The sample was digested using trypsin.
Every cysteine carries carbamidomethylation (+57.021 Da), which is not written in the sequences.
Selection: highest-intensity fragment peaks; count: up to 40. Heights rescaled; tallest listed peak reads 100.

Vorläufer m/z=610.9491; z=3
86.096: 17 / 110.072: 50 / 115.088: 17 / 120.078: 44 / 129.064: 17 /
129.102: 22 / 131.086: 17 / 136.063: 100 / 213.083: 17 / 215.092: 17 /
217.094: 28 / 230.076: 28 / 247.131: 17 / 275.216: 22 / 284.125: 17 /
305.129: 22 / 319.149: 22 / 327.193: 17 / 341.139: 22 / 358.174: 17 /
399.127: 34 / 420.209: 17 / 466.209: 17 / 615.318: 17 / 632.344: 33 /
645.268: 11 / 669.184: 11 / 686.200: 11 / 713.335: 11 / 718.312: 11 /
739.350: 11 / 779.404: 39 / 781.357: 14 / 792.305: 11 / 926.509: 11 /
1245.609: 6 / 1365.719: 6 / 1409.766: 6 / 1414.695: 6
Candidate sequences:
  TGAQDGDM(ox)IFFGADNKK [90%]
PTMs: oxidation on M8; Elemental formula: C78H119N21O28S; Precursor mass error: +0.0 ppm; Share of listed intensity explained: 32%; Bonds covered: 7 of 16; Order not shown by the fragments: T1-Q4, D5-D7, G12-N15
Fragment ions: y2+ = 275.216; y6+ = 632.344; y7+ = 779.404; y8+ = 926.509; b4+ = 358.174; b7+ = 645.268; b8+ = 792.305; y6-NH3+ = 615.318; b4-NH3+ = 341.139; a2+ = 131.086; immonium L/I = 86.096; immonium F = 120.078